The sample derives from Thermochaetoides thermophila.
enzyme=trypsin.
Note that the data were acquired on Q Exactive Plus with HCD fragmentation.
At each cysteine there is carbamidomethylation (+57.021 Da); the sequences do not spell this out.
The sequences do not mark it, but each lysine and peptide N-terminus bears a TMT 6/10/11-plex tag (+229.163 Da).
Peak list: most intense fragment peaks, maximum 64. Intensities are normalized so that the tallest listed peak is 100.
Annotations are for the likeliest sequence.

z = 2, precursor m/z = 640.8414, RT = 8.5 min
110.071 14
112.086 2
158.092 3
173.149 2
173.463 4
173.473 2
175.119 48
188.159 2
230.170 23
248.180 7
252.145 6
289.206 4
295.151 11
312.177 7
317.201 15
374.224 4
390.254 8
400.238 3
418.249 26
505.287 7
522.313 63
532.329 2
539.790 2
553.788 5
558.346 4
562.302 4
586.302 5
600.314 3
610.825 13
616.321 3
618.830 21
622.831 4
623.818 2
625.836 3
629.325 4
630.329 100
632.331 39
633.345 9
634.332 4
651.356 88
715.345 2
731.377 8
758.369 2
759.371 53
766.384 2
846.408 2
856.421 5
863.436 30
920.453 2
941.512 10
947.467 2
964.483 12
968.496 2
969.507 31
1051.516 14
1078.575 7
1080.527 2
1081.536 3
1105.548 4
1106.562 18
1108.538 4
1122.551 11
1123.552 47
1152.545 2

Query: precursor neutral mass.
It is 1279.668 Da, since (m/z − 1.00728) × 2 gives that value.

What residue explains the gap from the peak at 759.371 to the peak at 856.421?
The gap amounts to 97.050; the matching residue is proline (P) at residue mass 97.053.

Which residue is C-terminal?
The residue is arginine (R).

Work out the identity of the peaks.
| m/z | ion |
|---|---|
| 110.07 | H immonium |
| 112.09 | R-NH3 immonium |
| 158.09 | y1-NH3 |
| 175.12 | y1 |
| 230.17 | cleaved tag |
| 289.21 | a1 |
| 295.15 | y2-NH3 |
| 312.18 | y2 |
| 317.20 | b1 |
| 390.25 | a2 |
| 400.24 | b2-H2O |
| 418.25 | b2 |
| 505.29 | y4-NH3 |
| 522.31 | y4 |
| 553.79 | b8++ |
| 630.33 | b4 |
| 632.33 | precursor-NH3++ |
| 633.35 | y5-H2O |
| 634.33 | y5-NH3 |
| 651.36 | y5 |
| 731.38 | a5 |
| 759.37 | b5 |
| 766.38 | y6 |
| 846.41 | y7-NH3 |
| 856.42 | b6 |
| 863.44 | y7 |
| 941.51 | a7 |
| 964.48 | y8 |
| 969.51 | b7 |
| 1078.58 | a8 |
| 1106.56 | b8 |

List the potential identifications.
STPDEPLHR
Assignment confidence: 0.99

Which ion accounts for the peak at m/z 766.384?
The peak at m/z 766.384 is y6: the last 6 residues (DEPLHR), charge 1+.